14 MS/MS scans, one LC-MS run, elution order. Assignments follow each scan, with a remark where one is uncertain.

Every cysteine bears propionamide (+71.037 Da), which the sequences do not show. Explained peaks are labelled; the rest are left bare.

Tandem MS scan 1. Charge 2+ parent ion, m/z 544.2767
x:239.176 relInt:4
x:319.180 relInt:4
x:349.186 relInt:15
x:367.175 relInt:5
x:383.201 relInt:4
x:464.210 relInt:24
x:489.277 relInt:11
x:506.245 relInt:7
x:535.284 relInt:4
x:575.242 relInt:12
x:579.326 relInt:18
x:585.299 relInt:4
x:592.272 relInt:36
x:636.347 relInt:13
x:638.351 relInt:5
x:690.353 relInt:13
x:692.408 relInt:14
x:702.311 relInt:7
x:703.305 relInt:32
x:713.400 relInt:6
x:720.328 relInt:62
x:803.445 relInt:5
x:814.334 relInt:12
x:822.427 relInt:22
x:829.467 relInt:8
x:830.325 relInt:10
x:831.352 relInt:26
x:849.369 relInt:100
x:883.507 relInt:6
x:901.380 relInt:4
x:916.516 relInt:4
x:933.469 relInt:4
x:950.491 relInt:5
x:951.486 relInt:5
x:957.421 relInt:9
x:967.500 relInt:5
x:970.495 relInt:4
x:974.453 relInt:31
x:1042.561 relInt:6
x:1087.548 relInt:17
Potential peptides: no confident match
Precursor neutral mass: 1086.539 Da

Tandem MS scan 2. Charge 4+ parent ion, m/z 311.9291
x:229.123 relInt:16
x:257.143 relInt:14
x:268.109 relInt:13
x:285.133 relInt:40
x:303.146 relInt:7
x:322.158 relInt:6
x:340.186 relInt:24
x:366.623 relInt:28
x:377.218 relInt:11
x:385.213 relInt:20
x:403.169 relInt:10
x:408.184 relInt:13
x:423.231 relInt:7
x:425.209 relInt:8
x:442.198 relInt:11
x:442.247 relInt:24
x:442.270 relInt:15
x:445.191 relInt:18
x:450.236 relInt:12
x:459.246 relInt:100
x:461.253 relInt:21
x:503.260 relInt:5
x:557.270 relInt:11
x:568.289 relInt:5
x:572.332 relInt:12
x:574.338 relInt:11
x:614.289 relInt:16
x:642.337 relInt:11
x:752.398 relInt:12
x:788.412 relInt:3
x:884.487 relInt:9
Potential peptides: not identified
Precursor neutral mass: 1243.687 Da

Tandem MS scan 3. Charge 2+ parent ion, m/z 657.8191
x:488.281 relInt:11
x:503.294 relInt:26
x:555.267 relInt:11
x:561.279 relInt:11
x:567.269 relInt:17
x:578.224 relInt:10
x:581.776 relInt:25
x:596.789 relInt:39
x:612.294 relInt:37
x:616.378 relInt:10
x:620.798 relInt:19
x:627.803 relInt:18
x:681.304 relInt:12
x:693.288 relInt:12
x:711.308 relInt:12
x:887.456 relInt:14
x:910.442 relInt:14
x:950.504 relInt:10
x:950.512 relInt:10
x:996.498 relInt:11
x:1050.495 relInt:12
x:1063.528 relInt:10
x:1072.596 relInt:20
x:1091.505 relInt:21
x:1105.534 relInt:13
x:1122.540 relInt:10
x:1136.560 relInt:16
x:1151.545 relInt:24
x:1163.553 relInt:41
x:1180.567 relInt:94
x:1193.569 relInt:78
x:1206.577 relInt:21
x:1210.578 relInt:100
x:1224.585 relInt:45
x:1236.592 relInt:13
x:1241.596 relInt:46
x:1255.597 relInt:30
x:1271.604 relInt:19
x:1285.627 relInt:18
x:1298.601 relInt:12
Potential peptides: unassigned
Precursor neutral mass: 1313.624 Da

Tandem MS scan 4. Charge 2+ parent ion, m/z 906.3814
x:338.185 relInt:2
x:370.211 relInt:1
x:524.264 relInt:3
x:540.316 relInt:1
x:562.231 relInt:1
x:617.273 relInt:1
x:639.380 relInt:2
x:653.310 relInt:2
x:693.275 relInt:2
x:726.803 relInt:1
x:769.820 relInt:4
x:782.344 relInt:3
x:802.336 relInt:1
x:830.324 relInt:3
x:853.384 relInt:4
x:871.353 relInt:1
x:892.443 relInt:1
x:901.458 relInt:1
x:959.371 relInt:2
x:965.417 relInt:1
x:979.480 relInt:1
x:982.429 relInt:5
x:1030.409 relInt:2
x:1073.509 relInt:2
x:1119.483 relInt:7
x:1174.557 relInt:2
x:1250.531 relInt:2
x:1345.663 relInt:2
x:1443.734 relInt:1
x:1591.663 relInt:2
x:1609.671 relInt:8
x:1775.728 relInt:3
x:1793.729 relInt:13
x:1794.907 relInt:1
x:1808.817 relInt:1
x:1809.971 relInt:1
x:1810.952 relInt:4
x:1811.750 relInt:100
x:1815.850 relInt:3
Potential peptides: unidentified
Precursor neutral mass: 1810.748 Da

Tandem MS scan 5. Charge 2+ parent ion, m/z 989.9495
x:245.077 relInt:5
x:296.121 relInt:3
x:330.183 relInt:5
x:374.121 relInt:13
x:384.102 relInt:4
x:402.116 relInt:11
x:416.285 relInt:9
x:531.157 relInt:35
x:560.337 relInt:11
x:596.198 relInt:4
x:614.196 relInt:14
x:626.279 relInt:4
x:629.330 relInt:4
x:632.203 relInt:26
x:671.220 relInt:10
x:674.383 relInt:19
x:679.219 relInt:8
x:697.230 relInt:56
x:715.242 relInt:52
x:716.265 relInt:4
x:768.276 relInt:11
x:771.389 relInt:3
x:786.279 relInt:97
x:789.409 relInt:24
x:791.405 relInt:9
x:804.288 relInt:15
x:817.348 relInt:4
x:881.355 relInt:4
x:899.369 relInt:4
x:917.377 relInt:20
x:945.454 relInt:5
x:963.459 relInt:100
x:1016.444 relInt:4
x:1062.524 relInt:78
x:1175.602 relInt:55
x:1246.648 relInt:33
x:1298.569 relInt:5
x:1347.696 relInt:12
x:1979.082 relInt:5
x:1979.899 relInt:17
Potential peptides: none found
Precursor neutral mass: 1977.884 Da

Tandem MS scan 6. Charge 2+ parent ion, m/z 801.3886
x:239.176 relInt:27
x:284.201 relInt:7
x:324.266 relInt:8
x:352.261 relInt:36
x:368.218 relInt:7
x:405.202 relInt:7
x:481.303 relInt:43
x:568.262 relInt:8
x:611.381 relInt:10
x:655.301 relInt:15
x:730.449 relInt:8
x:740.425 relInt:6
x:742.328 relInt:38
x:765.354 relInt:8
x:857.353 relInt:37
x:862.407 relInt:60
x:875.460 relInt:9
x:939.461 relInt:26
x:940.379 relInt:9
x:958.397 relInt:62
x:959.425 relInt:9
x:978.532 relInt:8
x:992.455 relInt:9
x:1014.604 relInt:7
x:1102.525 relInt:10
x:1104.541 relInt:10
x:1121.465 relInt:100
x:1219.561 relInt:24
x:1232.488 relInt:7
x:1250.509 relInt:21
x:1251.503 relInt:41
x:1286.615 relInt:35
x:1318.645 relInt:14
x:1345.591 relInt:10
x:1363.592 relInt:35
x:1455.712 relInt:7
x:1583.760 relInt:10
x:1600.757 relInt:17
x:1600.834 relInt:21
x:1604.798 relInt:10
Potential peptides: not identified
Precursor neutral mass: 1600.763 Da

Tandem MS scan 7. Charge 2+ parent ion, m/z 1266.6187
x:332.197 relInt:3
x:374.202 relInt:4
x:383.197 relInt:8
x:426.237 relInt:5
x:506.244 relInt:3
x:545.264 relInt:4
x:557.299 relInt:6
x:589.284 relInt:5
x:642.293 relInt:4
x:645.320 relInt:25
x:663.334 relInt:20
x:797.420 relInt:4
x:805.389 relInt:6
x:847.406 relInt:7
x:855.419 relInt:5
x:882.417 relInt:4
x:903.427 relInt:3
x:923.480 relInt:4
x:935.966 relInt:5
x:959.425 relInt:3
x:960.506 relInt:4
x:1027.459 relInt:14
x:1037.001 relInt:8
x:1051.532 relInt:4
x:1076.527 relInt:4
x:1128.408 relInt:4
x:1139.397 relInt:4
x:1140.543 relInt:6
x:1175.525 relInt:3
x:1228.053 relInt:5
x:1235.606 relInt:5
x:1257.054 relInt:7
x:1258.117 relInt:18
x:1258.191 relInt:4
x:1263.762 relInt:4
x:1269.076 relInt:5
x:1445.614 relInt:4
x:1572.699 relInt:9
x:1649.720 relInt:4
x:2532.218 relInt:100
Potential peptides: none found
Precursor neutral mass: 2531.223 Da

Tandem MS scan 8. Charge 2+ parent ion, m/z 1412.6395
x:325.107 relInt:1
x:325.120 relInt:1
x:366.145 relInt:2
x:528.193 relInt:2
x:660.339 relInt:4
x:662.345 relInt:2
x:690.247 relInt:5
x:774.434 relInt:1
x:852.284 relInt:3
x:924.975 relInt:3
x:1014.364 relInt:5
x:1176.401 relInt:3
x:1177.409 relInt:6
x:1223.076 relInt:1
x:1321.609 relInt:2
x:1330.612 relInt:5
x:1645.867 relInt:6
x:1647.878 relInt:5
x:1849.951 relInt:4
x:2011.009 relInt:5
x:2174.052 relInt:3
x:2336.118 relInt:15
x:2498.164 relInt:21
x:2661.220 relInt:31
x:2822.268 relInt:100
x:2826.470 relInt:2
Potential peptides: unassigned
Precursor neutral mass: 2823.264 Da

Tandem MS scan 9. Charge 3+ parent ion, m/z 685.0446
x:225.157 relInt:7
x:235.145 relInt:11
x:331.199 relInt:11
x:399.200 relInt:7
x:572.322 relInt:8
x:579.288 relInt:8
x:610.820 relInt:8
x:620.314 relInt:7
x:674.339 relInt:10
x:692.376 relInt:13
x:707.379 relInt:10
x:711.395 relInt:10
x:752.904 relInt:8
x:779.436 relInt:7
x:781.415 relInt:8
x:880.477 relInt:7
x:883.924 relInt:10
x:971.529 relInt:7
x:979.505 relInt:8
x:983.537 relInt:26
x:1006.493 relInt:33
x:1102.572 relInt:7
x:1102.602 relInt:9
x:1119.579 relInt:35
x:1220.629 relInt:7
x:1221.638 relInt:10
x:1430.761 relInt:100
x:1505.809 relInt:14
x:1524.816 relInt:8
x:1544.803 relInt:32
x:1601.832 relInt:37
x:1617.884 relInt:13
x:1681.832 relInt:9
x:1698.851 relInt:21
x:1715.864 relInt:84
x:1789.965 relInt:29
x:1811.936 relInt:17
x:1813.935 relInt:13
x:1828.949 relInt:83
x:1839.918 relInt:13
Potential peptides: unknown
Precursor neutral mass: 2052.112 Da

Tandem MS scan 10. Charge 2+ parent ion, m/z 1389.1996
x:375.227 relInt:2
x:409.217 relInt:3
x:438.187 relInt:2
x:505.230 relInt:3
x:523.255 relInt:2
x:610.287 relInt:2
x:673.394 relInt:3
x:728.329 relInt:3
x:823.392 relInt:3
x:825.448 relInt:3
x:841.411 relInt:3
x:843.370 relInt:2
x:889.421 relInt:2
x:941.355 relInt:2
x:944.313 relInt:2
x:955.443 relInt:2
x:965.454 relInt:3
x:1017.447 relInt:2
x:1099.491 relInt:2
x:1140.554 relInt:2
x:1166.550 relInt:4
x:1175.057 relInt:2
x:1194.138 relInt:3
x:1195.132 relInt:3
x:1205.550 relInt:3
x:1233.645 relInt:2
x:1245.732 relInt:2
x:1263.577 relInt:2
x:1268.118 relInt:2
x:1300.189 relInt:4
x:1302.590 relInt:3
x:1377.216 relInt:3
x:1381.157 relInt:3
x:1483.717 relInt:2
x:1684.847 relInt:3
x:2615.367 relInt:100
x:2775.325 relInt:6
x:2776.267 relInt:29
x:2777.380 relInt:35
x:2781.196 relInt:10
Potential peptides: none found
Precursor neutral mass: 2776.385 Da

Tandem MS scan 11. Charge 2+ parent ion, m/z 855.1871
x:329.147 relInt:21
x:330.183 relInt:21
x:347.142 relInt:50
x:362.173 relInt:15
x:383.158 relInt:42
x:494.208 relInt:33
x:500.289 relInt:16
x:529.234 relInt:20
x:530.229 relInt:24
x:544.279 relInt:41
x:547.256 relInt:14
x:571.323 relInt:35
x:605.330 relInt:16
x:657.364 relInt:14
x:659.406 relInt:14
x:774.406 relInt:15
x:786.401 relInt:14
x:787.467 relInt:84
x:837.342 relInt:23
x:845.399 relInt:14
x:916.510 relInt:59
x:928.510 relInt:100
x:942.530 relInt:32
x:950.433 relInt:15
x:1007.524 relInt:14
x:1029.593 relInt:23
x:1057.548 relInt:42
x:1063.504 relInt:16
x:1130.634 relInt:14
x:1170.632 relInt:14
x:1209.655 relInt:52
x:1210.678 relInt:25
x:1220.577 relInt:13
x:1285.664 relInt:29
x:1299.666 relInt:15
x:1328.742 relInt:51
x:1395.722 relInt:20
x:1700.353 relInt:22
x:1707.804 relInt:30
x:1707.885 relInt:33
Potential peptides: no peptide assigned
Precursor neutral mass: 1708.360 Da
A peptide near this m/z would explain some peaks: QAEAFLNNQEYVLAHTEMPTTLEGAEAAIKK, charge 4, m/z 855.19; its peaks: 329.147 -> b3 | 659.406 -> y6 | 787.467 -> y8 | 916.510 -> y9 | 1029.593 -> y10 | 1130.634 -> y11 | 1328.742 -> y13

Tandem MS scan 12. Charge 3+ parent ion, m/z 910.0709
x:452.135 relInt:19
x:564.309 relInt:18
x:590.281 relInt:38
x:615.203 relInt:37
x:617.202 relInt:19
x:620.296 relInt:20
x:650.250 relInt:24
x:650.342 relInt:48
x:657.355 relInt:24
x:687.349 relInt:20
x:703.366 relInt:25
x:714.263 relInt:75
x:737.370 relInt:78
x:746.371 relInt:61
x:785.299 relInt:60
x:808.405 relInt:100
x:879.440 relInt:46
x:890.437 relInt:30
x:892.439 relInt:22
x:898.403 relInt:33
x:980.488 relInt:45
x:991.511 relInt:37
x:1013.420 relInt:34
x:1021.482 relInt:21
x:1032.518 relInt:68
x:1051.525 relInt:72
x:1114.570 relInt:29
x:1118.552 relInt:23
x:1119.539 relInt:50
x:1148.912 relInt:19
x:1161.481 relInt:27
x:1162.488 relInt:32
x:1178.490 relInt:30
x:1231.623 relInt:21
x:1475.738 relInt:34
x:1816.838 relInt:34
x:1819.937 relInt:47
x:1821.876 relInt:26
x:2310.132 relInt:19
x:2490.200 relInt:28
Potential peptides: unassigned
Precursor neutral mass: 2727.191 Da

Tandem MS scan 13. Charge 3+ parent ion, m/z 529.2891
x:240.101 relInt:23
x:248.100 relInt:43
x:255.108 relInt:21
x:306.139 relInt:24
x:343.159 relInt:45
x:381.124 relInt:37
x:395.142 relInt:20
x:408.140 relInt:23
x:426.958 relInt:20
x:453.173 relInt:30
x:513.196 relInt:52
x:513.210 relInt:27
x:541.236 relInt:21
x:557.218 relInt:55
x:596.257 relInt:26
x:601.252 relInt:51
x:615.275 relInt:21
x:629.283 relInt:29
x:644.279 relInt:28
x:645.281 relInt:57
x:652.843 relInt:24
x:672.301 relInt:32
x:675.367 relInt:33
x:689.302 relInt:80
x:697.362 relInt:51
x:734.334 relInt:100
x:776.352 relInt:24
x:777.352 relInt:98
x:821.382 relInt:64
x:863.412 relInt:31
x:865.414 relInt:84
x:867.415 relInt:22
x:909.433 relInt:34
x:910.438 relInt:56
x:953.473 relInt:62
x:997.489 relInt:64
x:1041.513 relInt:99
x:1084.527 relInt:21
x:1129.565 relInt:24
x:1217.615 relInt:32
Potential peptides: no confident match
Precursor neutral mass: 1584.845 Da

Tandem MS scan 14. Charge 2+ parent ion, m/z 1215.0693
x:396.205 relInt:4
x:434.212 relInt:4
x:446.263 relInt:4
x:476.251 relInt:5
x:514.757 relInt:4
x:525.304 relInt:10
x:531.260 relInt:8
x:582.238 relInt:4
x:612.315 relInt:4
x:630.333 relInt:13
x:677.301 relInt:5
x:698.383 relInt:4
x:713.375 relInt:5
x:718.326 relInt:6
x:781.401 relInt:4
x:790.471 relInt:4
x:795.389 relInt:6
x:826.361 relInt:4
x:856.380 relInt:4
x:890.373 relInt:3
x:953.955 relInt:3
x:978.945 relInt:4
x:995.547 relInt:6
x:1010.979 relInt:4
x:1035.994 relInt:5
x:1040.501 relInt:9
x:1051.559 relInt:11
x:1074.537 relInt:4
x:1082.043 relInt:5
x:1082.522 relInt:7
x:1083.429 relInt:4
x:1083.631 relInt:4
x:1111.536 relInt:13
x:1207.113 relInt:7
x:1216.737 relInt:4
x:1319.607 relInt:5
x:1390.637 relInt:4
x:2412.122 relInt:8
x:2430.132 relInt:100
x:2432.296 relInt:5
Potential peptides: none found
Precursor neutral mass: 2428.124 Da

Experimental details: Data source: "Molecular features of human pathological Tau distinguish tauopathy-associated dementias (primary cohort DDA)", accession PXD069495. Organism(s): Homo sapiens. Conditions of this sample: material: cerebral cortex; clinical group: Alzheimer disease; extract: sarkosyl-insoluble fraction. Digest: trypsin. The experiment used timsTOF Pro as its mass spectrometer.